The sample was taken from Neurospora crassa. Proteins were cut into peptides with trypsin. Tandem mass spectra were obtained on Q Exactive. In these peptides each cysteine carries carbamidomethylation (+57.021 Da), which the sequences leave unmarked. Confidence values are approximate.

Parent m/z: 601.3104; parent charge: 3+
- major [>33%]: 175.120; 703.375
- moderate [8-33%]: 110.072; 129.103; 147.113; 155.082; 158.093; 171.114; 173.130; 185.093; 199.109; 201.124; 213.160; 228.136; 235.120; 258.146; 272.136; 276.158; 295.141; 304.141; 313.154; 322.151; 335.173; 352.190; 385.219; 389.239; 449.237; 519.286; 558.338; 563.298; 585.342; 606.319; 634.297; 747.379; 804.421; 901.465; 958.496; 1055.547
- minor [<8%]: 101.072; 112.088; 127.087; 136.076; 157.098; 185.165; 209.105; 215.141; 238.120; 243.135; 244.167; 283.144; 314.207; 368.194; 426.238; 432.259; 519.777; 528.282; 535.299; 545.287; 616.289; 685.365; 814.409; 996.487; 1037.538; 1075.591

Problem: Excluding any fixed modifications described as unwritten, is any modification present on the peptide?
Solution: No, none.

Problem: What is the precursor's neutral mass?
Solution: Multiplying (m/z − 1.00728) by 3 gives a neutral mass of 1800.909 Da.

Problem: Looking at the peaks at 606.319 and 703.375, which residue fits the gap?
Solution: Delta = 97.056; match: proline (P) (residue mass 97.053).

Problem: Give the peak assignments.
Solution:
mz,ion
175.120,y_1
432.259,y_4
519.286,y_5
606.319,y_6
703.375,y_7
352.190,y_7 2+
804.421,y_8
958.496,y_10
1055.547,y_11
528.282,y_11 2+
185.093,b_2
322.151,b_3
634.297,b_6
747.379,b_7
901.465,b_9
814.409,b_17 2+
158.093,y_1-NH3
685.365,y_7-H2O
1037.538,y_11-H2O
304.141,b_3-H2O
616.289,b_6-H2O
157.098,a_2
127.087,internal PG-CO
155.082,internal PG
171.114,internal AV
199.109,internal PT
235.120,internal PH
258.146,internal SAV
426.238,internal PSQL
101.072,imm(Q)
110.072,imm(H)
112.088,imm(R-NH3)

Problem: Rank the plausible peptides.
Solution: SPHPSQLPGPTPSSSAVR (0.99)